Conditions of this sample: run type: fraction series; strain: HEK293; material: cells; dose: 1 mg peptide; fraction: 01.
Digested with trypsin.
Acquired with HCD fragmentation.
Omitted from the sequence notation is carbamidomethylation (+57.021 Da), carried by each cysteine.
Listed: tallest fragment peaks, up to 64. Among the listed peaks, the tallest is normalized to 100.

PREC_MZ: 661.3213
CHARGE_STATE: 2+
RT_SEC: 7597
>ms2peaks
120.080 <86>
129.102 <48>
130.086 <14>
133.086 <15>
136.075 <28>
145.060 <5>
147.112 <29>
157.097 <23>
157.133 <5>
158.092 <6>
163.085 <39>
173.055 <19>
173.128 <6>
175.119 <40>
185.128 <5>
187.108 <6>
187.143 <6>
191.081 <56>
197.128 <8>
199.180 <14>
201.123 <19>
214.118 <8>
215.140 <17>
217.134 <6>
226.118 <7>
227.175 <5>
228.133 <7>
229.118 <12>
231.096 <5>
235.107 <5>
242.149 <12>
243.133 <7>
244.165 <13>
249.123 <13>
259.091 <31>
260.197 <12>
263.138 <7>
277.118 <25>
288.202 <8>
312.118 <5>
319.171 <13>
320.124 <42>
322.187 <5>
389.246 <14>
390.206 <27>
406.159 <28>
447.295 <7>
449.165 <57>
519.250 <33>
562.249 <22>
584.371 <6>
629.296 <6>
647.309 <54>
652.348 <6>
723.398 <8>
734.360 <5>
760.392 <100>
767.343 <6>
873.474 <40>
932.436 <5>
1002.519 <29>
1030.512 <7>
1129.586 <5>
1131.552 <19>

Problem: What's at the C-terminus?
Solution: R = arginine.

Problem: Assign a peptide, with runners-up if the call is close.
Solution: [Carbamyl]-FEEILQEAGSR
Reliability: 99%

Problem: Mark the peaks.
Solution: 175.119 y1 | 319.171 y3 | 390.206 y4 | 519.250 y5 | 647.309 y6 | 760.392 y7 | 873.474 y8 | 1002.519 y9 | 1131.552 y10 | 191.081 b1 | 320.124 b2 | 449.165 b3 | 562.249 b4 | 932.436 b7 | 158.092 y1-NH3 | 629.296 y6-H2O | 163.085 a1 | 145.060 internal-GS | 199.180 internal-IL-CO | 215.140 internal-EI-CO | 227.175 internal-IL | 231.096 internal-EE-CO | 242.149 internal-LQ | 243.133 internal-EI | 259.091 internal-EE | 120.080 imm(F)

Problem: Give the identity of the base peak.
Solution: The peak at m/z 760.392 comes from y7, that is, the last 7 residues (LQEAGSR), charge 1+.